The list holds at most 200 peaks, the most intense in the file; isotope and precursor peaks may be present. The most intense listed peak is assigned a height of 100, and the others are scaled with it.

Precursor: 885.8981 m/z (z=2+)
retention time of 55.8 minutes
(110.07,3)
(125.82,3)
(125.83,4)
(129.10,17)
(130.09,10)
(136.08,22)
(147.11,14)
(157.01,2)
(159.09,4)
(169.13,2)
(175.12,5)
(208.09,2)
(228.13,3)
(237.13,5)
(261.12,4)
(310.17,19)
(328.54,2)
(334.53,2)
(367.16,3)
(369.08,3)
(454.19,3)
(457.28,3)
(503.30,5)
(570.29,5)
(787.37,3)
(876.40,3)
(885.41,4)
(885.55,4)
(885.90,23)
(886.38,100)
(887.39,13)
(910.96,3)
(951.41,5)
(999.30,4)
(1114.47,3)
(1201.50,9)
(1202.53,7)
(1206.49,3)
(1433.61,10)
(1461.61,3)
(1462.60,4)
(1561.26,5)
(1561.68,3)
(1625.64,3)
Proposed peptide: (pyro)-QSPASPERDYSPYYK (0.99)
Modifications: cyclisation to pyroglutamate on the N-terminus
Precursor mass error: -4.5 ppm
Intensity explained: 40%
Species: Homo sapiens
Order not fixed by the main ion series: Q1-A4, P6-D9, P12-Y13
Peaks accounted for:
y1-H2O	129.10
y1-NH3	130.09
imm. Y	136.08
y1	147.11
int(PY)	261.12
y2	310.17
b4	367.16
b5	454.19
y4	570.29
precursor^2	885.90
b9	951.41
b10	1114.47
b11	1201.50
b13	1461.61
b13 iso1	1462.60

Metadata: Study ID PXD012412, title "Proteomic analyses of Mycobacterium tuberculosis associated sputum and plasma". Organisms in this study: Mycobacterium tuberculosis and Homo sapiens. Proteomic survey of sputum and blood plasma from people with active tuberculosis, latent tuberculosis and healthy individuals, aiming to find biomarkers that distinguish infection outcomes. The sample: extract: FASP tryptic digest. The enzyme used for digestion was trypsin. Instrument used: Q Exactive. Fragmentation used: HCD.